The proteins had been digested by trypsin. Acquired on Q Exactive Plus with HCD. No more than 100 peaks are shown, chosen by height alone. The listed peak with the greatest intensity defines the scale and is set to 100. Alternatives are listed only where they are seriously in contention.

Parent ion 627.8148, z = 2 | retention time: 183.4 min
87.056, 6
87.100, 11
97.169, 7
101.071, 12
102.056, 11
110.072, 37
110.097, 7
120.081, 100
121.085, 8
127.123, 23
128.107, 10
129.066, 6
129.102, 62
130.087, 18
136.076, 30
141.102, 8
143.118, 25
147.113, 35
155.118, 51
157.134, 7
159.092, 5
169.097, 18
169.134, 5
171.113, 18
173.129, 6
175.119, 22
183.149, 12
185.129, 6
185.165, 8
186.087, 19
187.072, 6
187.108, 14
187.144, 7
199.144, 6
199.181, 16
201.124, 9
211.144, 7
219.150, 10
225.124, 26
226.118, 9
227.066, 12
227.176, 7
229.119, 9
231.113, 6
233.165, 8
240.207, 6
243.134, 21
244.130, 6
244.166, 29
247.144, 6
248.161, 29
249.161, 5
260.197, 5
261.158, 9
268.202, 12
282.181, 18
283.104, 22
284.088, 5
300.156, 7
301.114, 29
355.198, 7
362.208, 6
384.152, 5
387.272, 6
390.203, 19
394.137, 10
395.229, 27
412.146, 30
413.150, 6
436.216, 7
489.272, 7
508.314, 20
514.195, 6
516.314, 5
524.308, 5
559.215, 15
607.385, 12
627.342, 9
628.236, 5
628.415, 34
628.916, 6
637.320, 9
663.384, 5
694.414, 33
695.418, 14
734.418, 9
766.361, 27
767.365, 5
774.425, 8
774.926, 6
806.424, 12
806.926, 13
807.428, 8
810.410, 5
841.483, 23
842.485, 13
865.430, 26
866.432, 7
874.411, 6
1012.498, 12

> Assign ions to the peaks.
  120.08 F immonium
  129.10 y1-H2O
  147.11 y1
  136.08 Y immonium
  244.17 y2
  766.36 y6
  865.43 y7
  225.12 b2-H2O
  243.13 b2
  390.20 b3
  130.09 y1-NH3
  1012.50 y8
  102.06 a1
  637.32 y5
  121.09 F immonium iso1
  489.27 b4
  355.20 y3-H2O
  866.43 y7 iso1
  362.21 a3
  767.37 y6 iso1

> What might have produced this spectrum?
- [Acetyl]-SLFVEYTEPK: 99%

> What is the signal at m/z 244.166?
The peak at m/z 244.166 is assigned to y2, which represents the last 2 residues (PK), charge 1+.

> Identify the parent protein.
Heparan-alpha-glucosaminide N-acetyltransferase, isoform A (Hgsnat, Q9W4F7), residues 2 to 11.